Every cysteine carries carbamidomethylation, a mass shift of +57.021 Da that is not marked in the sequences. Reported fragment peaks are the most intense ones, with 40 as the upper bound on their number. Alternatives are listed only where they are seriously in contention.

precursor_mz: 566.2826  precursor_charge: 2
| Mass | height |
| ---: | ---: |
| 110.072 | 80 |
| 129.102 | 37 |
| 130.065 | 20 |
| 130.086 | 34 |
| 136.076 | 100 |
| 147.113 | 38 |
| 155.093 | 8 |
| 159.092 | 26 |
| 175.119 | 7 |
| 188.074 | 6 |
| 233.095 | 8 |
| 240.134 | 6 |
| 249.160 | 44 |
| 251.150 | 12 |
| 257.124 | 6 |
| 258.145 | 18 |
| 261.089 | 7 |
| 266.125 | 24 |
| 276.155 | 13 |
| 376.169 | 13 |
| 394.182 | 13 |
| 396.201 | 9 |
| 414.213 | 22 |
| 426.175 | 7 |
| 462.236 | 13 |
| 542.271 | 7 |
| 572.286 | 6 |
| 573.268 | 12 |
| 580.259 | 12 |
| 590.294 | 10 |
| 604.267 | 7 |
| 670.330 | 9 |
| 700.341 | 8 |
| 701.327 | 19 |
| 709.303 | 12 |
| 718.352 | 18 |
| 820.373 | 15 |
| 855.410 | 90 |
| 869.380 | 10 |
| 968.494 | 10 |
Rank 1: YLHQQWEK
Confidence: high
Modified residues: none
Formula: C53H74N14O14
Calculated monoisotopic mass: 1130.5509 Da
Backbone bonds with an ion: 7 of 7
Neutral mass: 1130.551 Da
Order taken from the database: none
Annotated peaks: 136.076 is Y immonium; 855.410 is y6; 110.072 is H immonium; 249.160 is a2; 147.113 is y1; 129.102 is y1-H2O; 130.086 is y1-NH3; 159.092 is W immonium; 266.125 is int(HQ); 414.213 is b3; 701.327 is y5-NH3; 258.145 is y2-H2O; 718.352 is y5; 394.182 is int(HQQ); 462.236 is y3; 276.155 is y2; 580.259 is int(HQQW); 573.268 is y4-NH3; 251.150 is int(LH); 590.294 is y4; 968.494 is y7; 396.201 is b3-H2O; 670.330 is b5; 700.341 is y5-H2O; 542.271 is b4; 257.124 is int(QQ); 572.286 is y4-H2O

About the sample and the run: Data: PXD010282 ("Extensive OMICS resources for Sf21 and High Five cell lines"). The study's record names Spodoptera frugiperda and Trichoplusia ni. Recorded for this sample: strain: Sf21; material: cells; extract: tryptic peptides, high pH reversed-phase prefractionated; method: MaxQuant Andromeda peak list, HCD FTMS. The protease here was trypsin. The software merged each recognised isotope cluster into one peak at charge 1.